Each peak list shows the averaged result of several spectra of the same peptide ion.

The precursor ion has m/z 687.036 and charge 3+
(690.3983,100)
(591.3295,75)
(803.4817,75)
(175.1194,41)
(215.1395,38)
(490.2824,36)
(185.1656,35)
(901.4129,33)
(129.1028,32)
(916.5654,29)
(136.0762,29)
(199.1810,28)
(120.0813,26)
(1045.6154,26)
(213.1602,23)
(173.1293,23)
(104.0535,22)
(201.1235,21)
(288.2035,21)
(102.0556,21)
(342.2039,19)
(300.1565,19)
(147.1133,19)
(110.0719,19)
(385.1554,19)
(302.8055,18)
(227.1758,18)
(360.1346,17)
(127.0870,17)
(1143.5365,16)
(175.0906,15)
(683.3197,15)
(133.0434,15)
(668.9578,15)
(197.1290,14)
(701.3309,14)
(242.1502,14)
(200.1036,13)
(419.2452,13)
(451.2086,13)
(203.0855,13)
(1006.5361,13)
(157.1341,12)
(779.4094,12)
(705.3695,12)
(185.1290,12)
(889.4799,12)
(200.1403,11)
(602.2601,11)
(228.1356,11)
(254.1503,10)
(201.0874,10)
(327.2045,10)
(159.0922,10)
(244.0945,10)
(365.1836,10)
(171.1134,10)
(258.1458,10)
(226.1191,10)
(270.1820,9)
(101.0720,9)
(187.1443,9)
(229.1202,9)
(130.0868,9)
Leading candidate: ELC[Carbamidomethyl]AQVEALEIIVTAMLR
ID confidence: confident
Lower-ranked matches: n/a
Modifications: carbamidomethylation on C3; Intensity explained: 70%; Protein match: Anti-adapter protein IraP (iraP, P0AAN9); Protein's organism: Escherichia coli
Peaks accounted for: 690.3983 is y6, 591.3295 is y5, 803.4817 is y7, 175.1194 is y1, 215.1395 is a2, 490.2824 is y4, 185.1656 is int IV-CO, 901.4129 is b8, 916.5654 is y8, 199.1810 is int II-CO, 1045.6154 is y9, 213.1602 is int IV, 173.1293 is int VT-CO, 104.0535 is M immonium, 201.1235 is int VT, 288.2035 is y2, 102.0556 is a1, 300.1565 is int VEA, 385.1554 is b3-H2O, 227.1758 is int II, 360.1346 is int C[Carbamidomethyl]AQ, 1143.5365 is b10, 175.0906 is int AM-CO, 683.3197 is b6-H2O, 133.0434 is C(cam) immonium, 701.3309 is b6, 200.1036 is int AQ, 419.2452 is y3, 203.0855 is int AM, 157.1341 is int AL-CO, 185.1290 is int AL, 200.1403 is int QV-CO, 602.2601 is b5, 228.1356 is int QV, 201.0874 is int EA, 101.0720 is Q immonium, 229.1202 is int VE

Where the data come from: The sample comes from Escherichia coli. Fragmentation mode: HCD.